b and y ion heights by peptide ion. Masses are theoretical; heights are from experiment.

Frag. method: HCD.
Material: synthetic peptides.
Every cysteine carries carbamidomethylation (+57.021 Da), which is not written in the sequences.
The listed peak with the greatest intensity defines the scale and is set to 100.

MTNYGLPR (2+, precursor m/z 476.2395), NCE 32
175.12 5 y1
233.10 21 b2
272.17 27 y2
303.17 2 y5^2+
347.14 9 b3
360.20 1 y6^2+
385.26 8 y3
410.72 1 y7^2+
442.28 71 y4
510.20 1 b4
605.34 50 y5
719.38 100 y6
820.43 49 y7

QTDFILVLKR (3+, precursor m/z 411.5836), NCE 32
175.12 33 y1
208.65 4 y3^2+
230.11 4 b2
258.19 13 y4^2+
303.21 19 y2
314.73 27 y5^2+
371.27 16 y6^2+
416.30 77 y3
444.81 13 y7^2+
492.21 6 b4
502.32 21 y8^2+
515.37 100 y4
552.84 6 y9^2+
628.45 96 y5
741.53 17 y6
888.60 3 y7

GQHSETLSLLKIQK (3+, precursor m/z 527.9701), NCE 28
147.11 24 y1
186.09 24 b2
275.17 10 y2
315.22 7 y5^2+
320.64 6 b6^2+
323.15 15 b3
371.76 11 y6^2+
377.18 5 b7^2+
388.26 16 y3
410.18 5 b4
415.28 30 y7^2+
420.70 8 b8^2+
471.82 6 y8^2+
477.24 5 b9^2+
516.35 26 y4
539.22 7 b5
586.87 7 y10^2+
629.43 54 y5
630.38 44 y11^2+
640.27 29 b6
654.37 9 b12^2+
698.91 100 y12^2+
718.40 12 b13^2+
742.52 24 y6
753.35 14 b7
829.55 45 y7
840.38 20 b8
942.63 4 y8
953.47 8 b9
1066.55 9 b10
1172.72 2 y10

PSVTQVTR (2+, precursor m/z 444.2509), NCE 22
175.12 9 y1
185.09 65 b2
276.17 11 y2
284.16 32 b3
302.67 3 y5^2+
352.21 4 y6^2+
375.24 16 y3
385.21 13 b4
503.29 30 y4
513.27 7 b5
604.34 100 y5
612.34 4 b6
703.41 81 y6
713.38 3 b7
790.44 96 y7

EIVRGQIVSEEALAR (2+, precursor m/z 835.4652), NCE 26
175.12 74 y1
342.20 14 b3
430.28 75 y4
498.30 31 b4
559.32 58 y5
656.35 39 b12^2+
770.94 100 y14^2+
775.39 35 y7
874.46 27 y8
895.54 27 b8
1111.61 30 b10
1172.63 59 y11
1240.65 46 b11
1495.81 28 b14

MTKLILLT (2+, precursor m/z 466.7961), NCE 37
120.07 100 y1
233.10 11 b2
233.15 25 y2
294.18 2 b5^2+
361.19 16 b3
474.27 62 b4
587.36 71 b5
700.44 39 b6
801.54 3 y7
813.53 2 b7

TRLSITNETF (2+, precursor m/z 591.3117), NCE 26
166.09 56 y1
258.16 4 b2
267.13 50 y2
371.24 4 b3
393.73 6 b7^2+
396.18 3 y3
458.25 32 b8^2+
508.77 31 b9^2+
510.22 2 y4
571.36 34 b5
611.27 5 y5
672.40 28 b6
786.45 30 b7
915.49 100 b8
924.47 2 y8
1016.54 52 b9

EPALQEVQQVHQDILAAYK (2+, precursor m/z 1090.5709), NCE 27
147.11 17 y1
227.10 8 b2
298.14 15 b3
310.18 69 y2
381.21 59 y3
411.22 16 b4
452.25 71 y4
539.28 29 b5
565.33 39 y5
668.33 28 b6
678.42 27 y6
707.38 4 y12^2+
751.87 5 b13^2+
756.91 7 y13^2+
767.39 41 b7
793.45 17 y7
808.41 10 b14^2+
821.43 13 y14^2+
864.95 11 b15^2+
885.46 20 y15^2+
895.45 16 b8
900.47 23 b16^2+
921.50 38 y8
935.99 22 b17^2+
942.00 31 y16^2+
977.52 39 y17^2+
1017.52 12 b18^2+
1023.51 17 b9
1026.05 34 y18^2+
1058.56 100 y9
1122.58 27 b10
1157.63 39 y10
1259.64 16 b11
1285.69 40 y11
1387.70 8 b12
1413.75 47 y12
1502.72 9 b13
1512.82 26 y13
1615.81 8 b14
1641.86 30 y14
1728.89 11 b15
1769.92 14 y15
1799.93 12 b16
1870.97 9 b17

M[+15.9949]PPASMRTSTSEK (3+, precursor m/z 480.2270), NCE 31
147.11 17 y1
245.10 2 b2
276.16 1 y2
363.19 2 y3
513.75 10 y9^2+
549.27 20 y10^2+
551.27 2 y5
582.26 4 b11^2+
597.79 100 y11^2+
646.32 27 y12^2+
652.31 2 y6
1026.49 4 y9
1097.53 4 y10
1194.58 2 y11

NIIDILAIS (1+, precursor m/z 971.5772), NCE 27
219.13 1 y2
228.13 28 b2
290.17 1 y3
341.22 19 b3
403.26 1 y4
456.25 81 b4
516.34 1 y5
569.33 71 b5
682.41 43 b6
753.45 100 b7
866.53 15 b8

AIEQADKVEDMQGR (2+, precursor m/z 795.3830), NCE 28
185.13 54 b2
232.14 22 y2
314.17 27 b3
442.23 16 b4
491.24 82 y4
513.27 26 b5
574.77 13 y10^2+
606.27 15 y5
628.29 24 b6
638.80 57 y11^2+
703.32 100 y12^2+
735.31 89 y6
834.38 97 y7
855.46 37 b8
962.47 64 y8
1077.50 87 y9
1099.53 46 b10
1148.54 70 y10
1276.59 19 y11
1405.64 25 y12

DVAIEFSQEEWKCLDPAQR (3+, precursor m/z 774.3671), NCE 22
175.12 3 y1
215.10 50 b2
286.14 77 b3
399.22 26 b4
471.27 34 y4
494.26 5 y8^2+
528.27 14 b5
586.29 10 y5
587.30 9 y9^2+
651.82 4 y10^2+
675.33 6 b6
699.38 5 y6
716.34 7 y11^2+
762.37 5 b7
780.37 8 y12^2+
823.88 26 y13^2+
859.41 6 y7
897.42 51 y14^2+
925.92 2 b15^2+
961.94 100 y15^2+
1018.48 40 y16^2+
1019.47 23 b9
1054.00 50 y17^2+